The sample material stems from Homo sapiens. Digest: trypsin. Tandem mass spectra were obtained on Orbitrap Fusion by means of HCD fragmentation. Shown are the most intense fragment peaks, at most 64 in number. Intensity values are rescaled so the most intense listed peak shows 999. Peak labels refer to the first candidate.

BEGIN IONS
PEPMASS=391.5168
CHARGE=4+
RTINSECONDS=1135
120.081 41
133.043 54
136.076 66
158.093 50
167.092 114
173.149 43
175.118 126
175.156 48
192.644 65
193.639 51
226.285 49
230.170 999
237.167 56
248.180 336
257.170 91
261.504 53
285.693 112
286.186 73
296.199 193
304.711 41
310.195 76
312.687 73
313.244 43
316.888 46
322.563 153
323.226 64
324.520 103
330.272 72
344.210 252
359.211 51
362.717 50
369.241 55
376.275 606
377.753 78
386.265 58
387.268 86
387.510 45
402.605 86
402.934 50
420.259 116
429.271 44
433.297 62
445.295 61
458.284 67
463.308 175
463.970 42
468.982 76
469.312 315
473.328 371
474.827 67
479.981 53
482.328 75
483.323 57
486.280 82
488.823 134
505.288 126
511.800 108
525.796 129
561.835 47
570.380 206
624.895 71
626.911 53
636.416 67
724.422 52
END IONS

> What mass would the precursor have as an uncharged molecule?
1562.038 Da. Working: subtract the proton mass 1.00728 from the m/z, then multiply by 4.

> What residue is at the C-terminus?
K (lysine).

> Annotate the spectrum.
376.275 = y1; 473.328 = y2; 237.167 = y2++; 570.380 = y3; 285.693 = y3++; 193.639 = b1++; 636.416 = b3; 482.328 = b2-NH3; 310.195 = b3-NH3++; 488.823 = b4-NH3++; 230.170 = cleaved tag

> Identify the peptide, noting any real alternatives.
[+229.1629]-RLHK[+229.1629]PPK[+229.1629]
ID confidence: 0.99

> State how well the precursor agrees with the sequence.
The error is -0.5 ppm relative to the theoretical m/z of 391.5170.

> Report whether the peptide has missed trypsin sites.
1 found, after R1.

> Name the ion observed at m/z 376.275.
The identity of the m/z 376.275 peak is y1: the last residue (K), charge 1+.